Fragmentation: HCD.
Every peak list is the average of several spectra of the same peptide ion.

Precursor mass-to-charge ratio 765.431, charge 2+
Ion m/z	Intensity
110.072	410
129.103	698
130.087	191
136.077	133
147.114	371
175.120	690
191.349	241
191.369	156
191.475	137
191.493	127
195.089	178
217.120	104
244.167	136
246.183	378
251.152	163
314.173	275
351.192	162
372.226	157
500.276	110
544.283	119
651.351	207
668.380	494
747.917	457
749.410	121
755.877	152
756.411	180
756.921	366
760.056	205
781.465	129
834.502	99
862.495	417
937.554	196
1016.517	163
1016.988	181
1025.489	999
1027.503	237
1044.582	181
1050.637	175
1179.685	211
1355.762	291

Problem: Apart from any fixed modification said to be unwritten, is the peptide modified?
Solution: None to report.

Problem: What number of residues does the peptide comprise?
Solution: Residues: 14.

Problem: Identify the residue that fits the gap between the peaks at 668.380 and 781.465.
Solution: The match is leucine or isoleucine (L/I): gap 113.085, residue mass 113.084.

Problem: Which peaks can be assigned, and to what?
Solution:
* 175.120 = y1
* 668.380 = y6
* 781.465 = y7
* 937.554 = y9
* 1050.637 = y10
* 1179.685 = y11
* 195.089 = b2
* 351.192 = b3
* 749.410 = b7
* 862.495 = b8
* 1355.762 = b13
* 651.351 = y6-NH3
* 500.276 = b10-NH3++
* 834.502 = a8
* 756.921 = precursor-NH3++
* 110.072 = H immonium

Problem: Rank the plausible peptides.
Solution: GHREIGVIPGPLER
Estimated confidence: 0.99

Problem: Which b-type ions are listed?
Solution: b2, b3, b7, b8 and b13.